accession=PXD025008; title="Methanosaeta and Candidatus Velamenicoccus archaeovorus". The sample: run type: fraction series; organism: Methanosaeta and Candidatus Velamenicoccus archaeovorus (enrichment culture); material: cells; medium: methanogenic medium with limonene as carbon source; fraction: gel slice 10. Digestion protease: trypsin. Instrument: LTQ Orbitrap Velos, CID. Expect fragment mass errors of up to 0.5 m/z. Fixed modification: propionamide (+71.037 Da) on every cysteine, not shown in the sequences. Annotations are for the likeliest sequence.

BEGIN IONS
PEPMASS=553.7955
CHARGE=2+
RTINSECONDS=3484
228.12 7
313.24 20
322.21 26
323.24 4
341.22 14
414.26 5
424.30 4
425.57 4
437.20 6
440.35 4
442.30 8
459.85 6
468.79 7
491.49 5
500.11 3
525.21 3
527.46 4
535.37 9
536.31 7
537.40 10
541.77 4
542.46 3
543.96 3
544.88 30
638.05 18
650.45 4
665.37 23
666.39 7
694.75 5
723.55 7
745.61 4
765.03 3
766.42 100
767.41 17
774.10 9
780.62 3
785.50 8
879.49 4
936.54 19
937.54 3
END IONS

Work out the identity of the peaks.
322.21: y2+, 437.20: y3+, 665.37: y5+, 766.42: y6+, 879.49: y7+, 440.35: y7++, 936.54: y8+, 468.79: y8++, 228.12: b3+, 341.22: b4+, 442.30: b5+, 785.50: b8+, 424.30: b5-H2O+, 537.40: b6-H2O+, 313.24: a4+, 414.26: a5+, 527.46: a6+, 544.88: precursor-H2O++, 666.39: y5+ isotope, 937.54: y8+ isotope

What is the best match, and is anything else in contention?
GLGITIDDFR
Confidence: very strong

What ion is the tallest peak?
The peak at m/z 766.42 belongs to y6+, i.e. the last 6 residues (TIDDFR), charge 1+.

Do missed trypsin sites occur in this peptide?
It has none.

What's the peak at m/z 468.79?
The identity of the m/z 468.79 peak is y8++: the last 8 residues (GITIDDFR), charge 2+.